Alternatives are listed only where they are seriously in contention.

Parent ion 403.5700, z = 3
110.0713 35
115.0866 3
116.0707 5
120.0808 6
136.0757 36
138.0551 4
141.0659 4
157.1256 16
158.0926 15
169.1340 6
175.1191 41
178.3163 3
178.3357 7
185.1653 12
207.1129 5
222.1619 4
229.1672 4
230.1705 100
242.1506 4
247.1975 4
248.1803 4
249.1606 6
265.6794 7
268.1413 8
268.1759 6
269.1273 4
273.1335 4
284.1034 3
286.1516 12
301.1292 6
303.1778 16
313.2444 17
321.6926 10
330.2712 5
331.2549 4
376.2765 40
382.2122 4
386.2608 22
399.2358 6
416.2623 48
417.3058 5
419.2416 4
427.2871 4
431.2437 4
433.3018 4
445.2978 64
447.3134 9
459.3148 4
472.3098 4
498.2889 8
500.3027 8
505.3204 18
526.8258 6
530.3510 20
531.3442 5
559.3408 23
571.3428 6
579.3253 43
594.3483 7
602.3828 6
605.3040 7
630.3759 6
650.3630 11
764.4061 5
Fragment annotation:
y1 +R 175.12
y2 +Q 303.18
y3 +L 416.26
y4 +Y 579.33
y5 +A 650.36
y6 +N 764.41
b2 +SK[TMT6plex] 445.30
b3 +N 559.34
b4 +A 630.38
y1-NH3 158.09
y2-NH3 286.15
y3-NH3 399.24
b2-H2O 427.29
a2 417.31
a3 531.34
a4 602.38
int(LQ) 242.15
int(K[TMT6plex]N) 472.31
Imm-Y 136.08
intact tag 230.17
Sequence: SK[TMT6plex]NAYLQR, 99%
Theoretical neutral mass: 1207.6876 Da; Precursor error: +0.5 ppm; Matched intensity: 55%; Backbone bonds with an ion: 6 of 7; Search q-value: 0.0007; Protein: Tetratricopeptide repeat protein 28 (TTC28, Q96AY4); Residues: 2026-2033; Species: Homo sapiens; Measured neutral mass: 1207.688 Da; Order not fixed by the main ion series: S1-K2

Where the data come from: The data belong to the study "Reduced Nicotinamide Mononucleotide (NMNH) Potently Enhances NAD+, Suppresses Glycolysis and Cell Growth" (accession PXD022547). The sample was taken from Homo sapiens. Conditions of this sample: material: cultured cells. Proteolysis: trypsin. Acquisition details: instrument Orbitrap Fusion Lumos, fragmentation HCD.